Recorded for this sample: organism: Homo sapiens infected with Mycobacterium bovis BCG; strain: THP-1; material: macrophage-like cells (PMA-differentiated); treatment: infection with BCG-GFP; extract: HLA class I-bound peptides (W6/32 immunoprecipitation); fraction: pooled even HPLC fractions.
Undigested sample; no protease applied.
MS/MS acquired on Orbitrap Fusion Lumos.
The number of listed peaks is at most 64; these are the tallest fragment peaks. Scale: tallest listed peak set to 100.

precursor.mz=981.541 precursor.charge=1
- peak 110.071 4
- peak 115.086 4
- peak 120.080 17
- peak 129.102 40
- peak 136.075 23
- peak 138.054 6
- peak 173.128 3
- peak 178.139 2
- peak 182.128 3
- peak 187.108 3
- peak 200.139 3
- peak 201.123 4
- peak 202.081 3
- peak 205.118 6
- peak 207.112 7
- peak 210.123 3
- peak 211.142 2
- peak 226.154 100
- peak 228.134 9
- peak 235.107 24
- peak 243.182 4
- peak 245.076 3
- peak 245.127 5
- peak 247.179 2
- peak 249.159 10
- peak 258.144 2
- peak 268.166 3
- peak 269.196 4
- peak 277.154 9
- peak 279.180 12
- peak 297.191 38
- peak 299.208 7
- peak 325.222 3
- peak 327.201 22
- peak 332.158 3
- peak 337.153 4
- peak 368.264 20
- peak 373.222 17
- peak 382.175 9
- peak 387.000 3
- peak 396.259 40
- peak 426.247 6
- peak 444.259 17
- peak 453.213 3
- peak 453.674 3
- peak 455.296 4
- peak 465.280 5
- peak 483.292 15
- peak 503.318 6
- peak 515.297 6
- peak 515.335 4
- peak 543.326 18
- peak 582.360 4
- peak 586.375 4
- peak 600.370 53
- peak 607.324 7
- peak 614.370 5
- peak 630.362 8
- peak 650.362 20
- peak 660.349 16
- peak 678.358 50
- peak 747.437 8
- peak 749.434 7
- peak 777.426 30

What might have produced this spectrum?
YAFPKAVSV, probability 99%

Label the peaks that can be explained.
Imm-F at 120.080 | Imm-Y at 136.075 | y2-H2O+ at 187.108 | y2+ at 205.118 | a2+ at 207.112 | b2+ at 235.107 | internal-AVS at 258.144 | internal-PKA at 297.191 | internal-KAV at 299.208 | internal-FPK at 373.222 | b3+ at 382.175 | internal-PKAV at 396.259 | internal-AFPK at 444.259 | internal-PKAVS at 483.292 | y5+ at 503.318 | y6-H2O+ at 582.360 | y6+ at 600.370 | b5+ at 607.324 | a6+ at 650.362 | b6-H2O+ at 660.349 | b6+ at 678.358 | y7+ at 747.437 | a7+ at 749.434 | b7+ at 777.426

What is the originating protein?
Monocarboxylate transporter 4 (SLC16A3, O15427, Homo sapiens), residues 36 to 44.

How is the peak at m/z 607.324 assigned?
The m/z 607.324 peak is b5+, meaning the first 5 residues (YAFPK), charge 1+.